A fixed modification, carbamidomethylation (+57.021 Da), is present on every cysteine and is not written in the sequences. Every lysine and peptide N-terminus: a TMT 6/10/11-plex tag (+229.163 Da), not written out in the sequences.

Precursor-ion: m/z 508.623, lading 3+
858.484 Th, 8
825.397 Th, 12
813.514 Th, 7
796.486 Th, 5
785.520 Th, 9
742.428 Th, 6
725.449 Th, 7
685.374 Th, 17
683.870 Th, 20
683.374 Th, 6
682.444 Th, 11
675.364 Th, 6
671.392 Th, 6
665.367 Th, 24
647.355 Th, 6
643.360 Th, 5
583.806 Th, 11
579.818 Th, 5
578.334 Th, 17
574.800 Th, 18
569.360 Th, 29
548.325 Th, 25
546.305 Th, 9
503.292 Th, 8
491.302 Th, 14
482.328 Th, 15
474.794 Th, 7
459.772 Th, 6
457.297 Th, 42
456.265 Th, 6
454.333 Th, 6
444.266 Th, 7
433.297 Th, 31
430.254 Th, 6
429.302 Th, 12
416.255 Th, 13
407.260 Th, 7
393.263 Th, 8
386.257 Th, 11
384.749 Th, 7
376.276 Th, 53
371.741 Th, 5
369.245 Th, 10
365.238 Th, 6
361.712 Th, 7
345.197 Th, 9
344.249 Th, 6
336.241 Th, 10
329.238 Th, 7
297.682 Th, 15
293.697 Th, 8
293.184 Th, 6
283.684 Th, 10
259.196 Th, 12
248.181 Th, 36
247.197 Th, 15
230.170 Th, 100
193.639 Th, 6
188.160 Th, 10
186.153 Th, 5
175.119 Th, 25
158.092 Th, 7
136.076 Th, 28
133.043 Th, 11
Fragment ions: 133.04 = C(cam) immonium, 193.64 = b_1++, 230.17 = tag ion, 293.70 = b_3++, 376.28 = y_1, 430.25 = b_5++, 482.33 = b_2-NH3, 491.30 = y_2, 569.36 = b_3-NH3, 574.80 = b_8++, 578.33 = y_3, 647.36 = y_4-H2O, 665.37 = y_4, 682.44 = b_4-NH3, 825.40 = y_5
Possible identities:
#1 RISICSSDK (probable)
Chemical formula: C58[13C]8H116N16[15N]2O20S
Theoretical neutral mass: 1522.8543 Da
Bond coverage: 7 of 8
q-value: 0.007
Organism: Homo sapiens

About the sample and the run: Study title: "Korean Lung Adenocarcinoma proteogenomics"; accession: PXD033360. The sample is from Homo sapiens. The sample: material: lung tissue; clinical group: never-smoker lung adenocarcinoma without EGFR or ALK alteration; extract: tryptic peptides, high-pH reversed-phase fraction, global proteome; fraction: 9. Proteins were subjected to digestion with trypsin. Spectra were acquired by HCD fragmentation; the instrument was Q Exactive.